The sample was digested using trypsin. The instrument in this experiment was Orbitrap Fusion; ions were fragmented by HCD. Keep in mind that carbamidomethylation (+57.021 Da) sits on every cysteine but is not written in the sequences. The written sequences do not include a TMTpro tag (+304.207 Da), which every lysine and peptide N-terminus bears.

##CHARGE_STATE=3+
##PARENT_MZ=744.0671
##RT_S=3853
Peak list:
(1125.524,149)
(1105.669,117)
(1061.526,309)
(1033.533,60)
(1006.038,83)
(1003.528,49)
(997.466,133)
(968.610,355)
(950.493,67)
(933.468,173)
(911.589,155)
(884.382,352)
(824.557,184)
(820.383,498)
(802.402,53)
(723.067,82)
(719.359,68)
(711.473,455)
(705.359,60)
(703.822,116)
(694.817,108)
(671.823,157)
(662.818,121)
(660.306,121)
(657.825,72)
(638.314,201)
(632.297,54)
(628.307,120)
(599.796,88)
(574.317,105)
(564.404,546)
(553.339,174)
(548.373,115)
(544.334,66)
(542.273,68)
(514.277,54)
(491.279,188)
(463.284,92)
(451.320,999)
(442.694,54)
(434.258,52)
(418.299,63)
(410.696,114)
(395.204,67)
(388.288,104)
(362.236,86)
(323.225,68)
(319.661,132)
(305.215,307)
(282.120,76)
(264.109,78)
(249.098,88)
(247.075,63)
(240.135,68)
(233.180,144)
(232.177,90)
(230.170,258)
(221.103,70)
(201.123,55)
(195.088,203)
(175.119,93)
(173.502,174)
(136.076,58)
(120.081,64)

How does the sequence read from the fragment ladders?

Precursor at m/z 744.0671 and 3+, hence neutral mass 2229.179 Da.

y ladder, starting at 19.018 for water plus a proton, read from the C-terminus:
y1 451.320: +432.302 = K(+304.21)
y2 564.404: +113.084 = L/I
y3 711.473: +147.069 = F
y4 824.557: +113.084 = L/I
y5 911.589: +87.032 = S
y6 968.610: +57.021 = G
y7 1105.669: +137.059 = H
What is left from the last y ion to MH+: 1124.52 = an unread stretch

b ions read from the N-terminal end; the starting point is a proton (1.007):
b1 362.236: +361.229 = G with the terminal +304.21
b2 491.279: +129.043 = E
b3 638.314: +147.035 = M(+15.99)
b5 884.382: +246.068 = a gap that may be D + M (this step gives no order)
b6 997.466: +113.084 = L/I
b7 1125.524: +128.058 = Q

From these steps alone: GEM(ox){246.068}LQHGSLFLK. L = Leu or Ile.

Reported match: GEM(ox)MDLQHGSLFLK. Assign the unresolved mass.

MD weighs 246.067, for the gap of 246.068.
The whole peptide comes to 2229.178 Da, against 2229.179 measured.

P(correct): 99%
Peak annotations: [(451.32, "y1"), (564.40, "y2"), (711.47, "y3"), (824.56, "y4"), (911.59, "y5"), (968.61, "y6"), (1105.67, "y7"), (553.34, "y7++"), (362.24, "b1"), (491.28, "b2"), (638.31, "b3"), (884.38, "b5"), (997.47, "b6"), (1125.52, "b7"), (660.31, "b9++"), (703.82, "b10++"), (544.33, "y7-H2O++"), (574.32, "b3-CH4SO"), (705.36, "b4-CH4SO"), (820.38, "b5-CH4SO"), (933.47, "b6-CH4SO"), (1061.53, "b7-CH4SO"), (694.82, "b10-H2O++"), (463.28, "a2"), (195.09, "HG internal"), (201.12, "SL internal"), (247.08, "MD internal"), (264.11, "HGS-H2O internal"), (282.12, "HGS internal"), (395.20, "HGSL internal"), (120.08, "Imm-F"), (305.22, "cleaved tag")]